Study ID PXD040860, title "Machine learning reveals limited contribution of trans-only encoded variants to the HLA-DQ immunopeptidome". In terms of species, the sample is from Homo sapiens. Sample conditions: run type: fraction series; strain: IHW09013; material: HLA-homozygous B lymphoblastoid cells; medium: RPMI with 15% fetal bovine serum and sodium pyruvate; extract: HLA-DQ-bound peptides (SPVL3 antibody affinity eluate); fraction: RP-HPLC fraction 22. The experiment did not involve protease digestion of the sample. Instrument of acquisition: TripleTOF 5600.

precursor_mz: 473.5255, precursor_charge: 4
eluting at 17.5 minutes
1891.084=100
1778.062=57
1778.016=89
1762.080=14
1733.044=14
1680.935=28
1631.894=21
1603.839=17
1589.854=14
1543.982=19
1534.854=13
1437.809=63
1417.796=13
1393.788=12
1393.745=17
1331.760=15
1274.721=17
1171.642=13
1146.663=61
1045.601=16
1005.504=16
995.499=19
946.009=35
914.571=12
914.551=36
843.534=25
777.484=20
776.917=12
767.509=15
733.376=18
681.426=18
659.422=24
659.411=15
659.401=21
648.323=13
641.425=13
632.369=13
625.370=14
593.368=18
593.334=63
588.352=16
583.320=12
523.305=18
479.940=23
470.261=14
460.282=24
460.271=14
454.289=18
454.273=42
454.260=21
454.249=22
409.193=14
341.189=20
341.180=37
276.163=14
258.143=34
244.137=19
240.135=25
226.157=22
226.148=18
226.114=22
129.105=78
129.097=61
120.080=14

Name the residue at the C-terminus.
Lysine, K.

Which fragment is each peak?
129.11: y1-H2O | 258.14: y2-H2O | 276.16: y2 | 341.18: internal-PKD | 454.26: b4 | 460.28: y4 | 479.94: y13 3+ | 523.31: y10 2+ | 588.35: y5 | 593.33: y16 3+ | 659.41: y6 | 776.92: y14 2+ | 843.53: y8 | 914.57: y9 | 1045.60: y10 | 1146.66: y11 | 1274.72: y12 | 1437.81: y13 | 1534.85: y14-H2O | 1680.94: y15 | 1778.02: y16 | 1891.08: parent

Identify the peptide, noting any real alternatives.
IPKDYKTMAALAKAIEK
Match confidence: confident, 99%

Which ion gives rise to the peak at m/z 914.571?
For m/z 914.571, the assignment is y9: the last 9 residues (AALAKAIEK), charge 1+.

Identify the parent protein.
cAMP-dependent protein kinase type I-alpha regulatory subunit (PRKAR1A, P10644), residues 118 to 134.

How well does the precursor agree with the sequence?
Compared with the calculated m/z (473.5235), the error amounts to +4.2 ppm.